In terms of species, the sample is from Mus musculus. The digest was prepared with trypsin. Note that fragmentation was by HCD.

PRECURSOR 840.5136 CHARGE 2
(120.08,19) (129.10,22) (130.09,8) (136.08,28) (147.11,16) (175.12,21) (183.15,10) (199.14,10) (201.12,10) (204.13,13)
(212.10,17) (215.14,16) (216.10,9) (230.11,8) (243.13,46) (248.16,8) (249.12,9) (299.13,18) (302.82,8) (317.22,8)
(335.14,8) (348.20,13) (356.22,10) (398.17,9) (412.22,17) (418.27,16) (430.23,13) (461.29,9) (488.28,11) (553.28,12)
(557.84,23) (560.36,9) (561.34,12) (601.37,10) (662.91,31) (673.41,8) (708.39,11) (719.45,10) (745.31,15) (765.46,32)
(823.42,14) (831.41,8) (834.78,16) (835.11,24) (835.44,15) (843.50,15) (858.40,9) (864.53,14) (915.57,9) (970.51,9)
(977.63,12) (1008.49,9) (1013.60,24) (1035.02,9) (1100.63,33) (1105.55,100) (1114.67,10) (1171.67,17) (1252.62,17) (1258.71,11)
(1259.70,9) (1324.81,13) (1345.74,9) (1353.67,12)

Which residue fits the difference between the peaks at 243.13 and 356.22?
Delta = 113.09; match: leucine or isoleucine (L/I) (residue mass 113.08).

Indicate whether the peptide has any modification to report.
No modifications to list.

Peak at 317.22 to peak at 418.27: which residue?
With a residue mass of 101.05, threonine (T) matches the gap of 101.05.

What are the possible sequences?
IEIPIHIVPHITIGK (prob. 99%)

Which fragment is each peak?
mz,ion
243.13,b2
765.46,y7
662.91,y12++
557.84,y10++
129.10,y1-H2O
215.14,a2
418.27,y4
147.11,y1
864.53,y8
1324.81,y12
348.20,PIH internal
204.13,y2
719.45,y13++
1114.67,y10
356.22,b3
461.29,IPIH internal
560.36,PIHIV internal
915.57,b8
673.41,b12-H2O++
317.22,y3
130.09,y1-NH3

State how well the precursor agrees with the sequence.
The calculated m/z is 840.5140, so the error is -0.5 ppm.

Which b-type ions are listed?
b2, b3 and b8.